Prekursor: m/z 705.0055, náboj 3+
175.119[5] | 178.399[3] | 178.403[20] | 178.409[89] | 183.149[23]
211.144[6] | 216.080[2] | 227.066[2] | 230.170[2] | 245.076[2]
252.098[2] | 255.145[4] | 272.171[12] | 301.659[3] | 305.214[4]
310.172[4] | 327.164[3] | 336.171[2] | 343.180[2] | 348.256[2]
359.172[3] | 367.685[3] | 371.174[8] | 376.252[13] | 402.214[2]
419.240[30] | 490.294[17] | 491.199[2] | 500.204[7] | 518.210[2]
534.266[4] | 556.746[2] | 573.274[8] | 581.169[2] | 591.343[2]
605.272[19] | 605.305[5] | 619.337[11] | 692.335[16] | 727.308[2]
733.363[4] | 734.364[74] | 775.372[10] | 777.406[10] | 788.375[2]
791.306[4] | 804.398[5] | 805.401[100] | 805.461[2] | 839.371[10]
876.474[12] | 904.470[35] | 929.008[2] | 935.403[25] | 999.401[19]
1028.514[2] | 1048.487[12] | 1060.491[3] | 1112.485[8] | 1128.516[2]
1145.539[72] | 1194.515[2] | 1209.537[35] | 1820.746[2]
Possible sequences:
1. [TMTpro]-ANEDAVPLC[Carbamidomethyl]M[Oxidation]SADFPR: 99%
Formula: C83[13C]7H142N22[15N]2O30S2; Error: +0.3 ppm; Intensity explained: 79%; Organism: Homo sapiens; Residues whose order the peaks leave open: none
Fragment ions: 175.119 is y1; 183.149 is internal PL-CO; 211.144 is internal PL; 227.066 is internal ED-H2O; 245.076 is internal ED; 255.145 is y2-NH3; 272.171 is y2; 305.214 is tag ion; 348.256 is a1; 371.174 is internal PLC[Carbamidomethyl]; 376.252 is b1; 402.214 is y3-NH3; 419.240 is y3; 490.294 is b2; 491.199 is y8-H2O^2+; 500.204 is y8^2+; 518.210 is internal PLC[Carbamidomethyl]M[Oxidation]; 534.266 is y4; 556.746 is y9^2+; 573.274 is y10-CH4SO^2+; 591.343 is a3; 605.272 is y10^2+; 605.305 is y5; 619.337 is b3; 692.335 is y6; 734.364 is b4; 775.372 is y7-CH4SO; 777.406 is a5; 788.375 is b5-NH3; 805.401 is b5; 839.371 is y7; 876.474 is a6; 904.470 is b6; 935.403 is y8-CH4SO; 999.401 is y8; 1048.487 is y9-CH4SO; 1112.485 is y9; 1145.539 is y10-CH4SO; 1209.537 is y10

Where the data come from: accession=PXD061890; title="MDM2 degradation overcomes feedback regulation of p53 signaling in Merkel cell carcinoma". Sampled organism(s): Homo sapiens. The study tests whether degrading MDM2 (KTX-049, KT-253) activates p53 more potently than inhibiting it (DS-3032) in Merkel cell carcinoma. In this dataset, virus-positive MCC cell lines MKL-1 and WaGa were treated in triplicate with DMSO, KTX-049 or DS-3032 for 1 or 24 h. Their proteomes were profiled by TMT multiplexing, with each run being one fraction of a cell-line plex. Proteins were digested with trypsin. Instrument: Orbitrap Fusion Lumos (fragmentation by HCD).